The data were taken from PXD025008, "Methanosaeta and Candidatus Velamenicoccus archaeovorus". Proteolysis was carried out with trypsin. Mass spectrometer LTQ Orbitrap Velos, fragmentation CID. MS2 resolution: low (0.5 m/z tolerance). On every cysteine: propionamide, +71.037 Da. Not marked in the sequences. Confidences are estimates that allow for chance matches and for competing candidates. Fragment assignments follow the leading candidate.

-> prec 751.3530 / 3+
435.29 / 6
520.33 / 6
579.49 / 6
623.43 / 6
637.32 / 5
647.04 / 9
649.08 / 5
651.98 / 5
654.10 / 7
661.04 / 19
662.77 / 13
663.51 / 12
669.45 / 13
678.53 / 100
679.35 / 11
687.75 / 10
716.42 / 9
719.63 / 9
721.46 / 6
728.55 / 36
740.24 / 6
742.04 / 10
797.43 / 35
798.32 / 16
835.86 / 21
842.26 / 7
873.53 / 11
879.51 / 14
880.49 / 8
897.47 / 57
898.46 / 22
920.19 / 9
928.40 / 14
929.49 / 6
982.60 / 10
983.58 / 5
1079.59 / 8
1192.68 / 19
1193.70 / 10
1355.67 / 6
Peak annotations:
y6	740.24
y7 +G	797.43
y8 +M	928.40
y12	1355.67
y12^2+	678.53
b6	637.32
b8 +FI	897.47
b12^2+	662.77
b13^2+ +M	728.55
y12-H2O^2+	669.45
b8-H2O	879.51
b13-H2O^2+	719.63
y7 iso1	798.32
b8 iso1	898.46
y8 iso1	929.49
Match: GSIQNHFIPSGWMGDYSDLK, probability 90%
Mods: none; Formula: C101H146N26O31S; Calculated mass: 2251.0368 Da; Precursor mass error: +0.2 ppm; Observed mass: 2251.037 Da